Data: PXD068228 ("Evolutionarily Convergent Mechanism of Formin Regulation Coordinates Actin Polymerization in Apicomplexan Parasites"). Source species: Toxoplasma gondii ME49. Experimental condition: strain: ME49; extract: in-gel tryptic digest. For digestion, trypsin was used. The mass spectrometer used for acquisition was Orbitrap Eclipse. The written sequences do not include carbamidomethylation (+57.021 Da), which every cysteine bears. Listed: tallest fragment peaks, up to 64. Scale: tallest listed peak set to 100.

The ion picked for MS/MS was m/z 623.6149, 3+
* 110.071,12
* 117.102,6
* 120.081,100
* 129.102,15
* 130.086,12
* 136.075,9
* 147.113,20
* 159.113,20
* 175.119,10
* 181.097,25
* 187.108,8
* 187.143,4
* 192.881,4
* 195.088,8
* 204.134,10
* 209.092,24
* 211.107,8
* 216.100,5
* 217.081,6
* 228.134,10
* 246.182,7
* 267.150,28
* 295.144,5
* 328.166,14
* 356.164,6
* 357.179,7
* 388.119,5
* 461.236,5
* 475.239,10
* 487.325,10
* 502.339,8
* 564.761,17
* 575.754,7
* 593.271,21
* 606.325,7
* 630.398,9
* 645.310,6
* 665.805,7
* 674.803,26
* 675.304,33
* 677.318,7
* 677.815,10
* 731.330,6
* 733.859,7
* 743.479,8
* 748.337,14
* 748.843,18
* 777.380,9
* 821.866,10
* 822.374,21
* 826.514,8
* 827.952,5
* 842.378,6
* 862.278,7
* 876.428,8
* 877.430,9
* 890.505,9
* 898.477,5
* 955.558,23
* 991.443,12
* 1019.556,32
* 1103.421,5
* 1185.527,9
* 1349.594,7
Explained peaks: 147.11 is y1 +K, 246.18 is y2 +V, 487.33 is y4 +QL, 876.43 is y7 +NCD, 991.44 is y8 +D, 564.76 is y9^2 +H, 1185.53 is y10 +G, 593.27 is y10^2, 674.80 is y11^2 +Y, 748.34 is y12^2 +F, 821.87 is y13^2 +F, 129.10 is y1-H2O, 130.09 is y1-NH3, 665.81 is y11-H2O^2, 209.09 is b2-H2O, 356.16 is b3-H2O, 195.09 is internal GH, 267.15 is internal FF-CO, 295.14 is internal FF, 110.07 is immonium H, 120.08 is immonium F, 136.08 is immonium Y, 675.30 is y11^2+i, 748.84 is y12^2+i
Peptide: EPFFYGHDNCDQLVK
Est. probability: 0.99
Calculated monoisotopic mass: 1867.8199 Da
Mass error: +1.6 ppm
Intensity explained: 53%
Bond coverage: 10 of 14
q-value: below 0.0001
Protein: non-specific serine/threonine protein kinase (TGME49_263070, S8GMD6)
Looks chimeric with: VQEM(ox)LQTLLR, 2+, precursor 623.85. Ions: 175.12 is y1, 228.13 is b2, 357.18 is b3, 502.34 is y4, 630.40 is y5, 743.48 is y6, 1019.56 is y8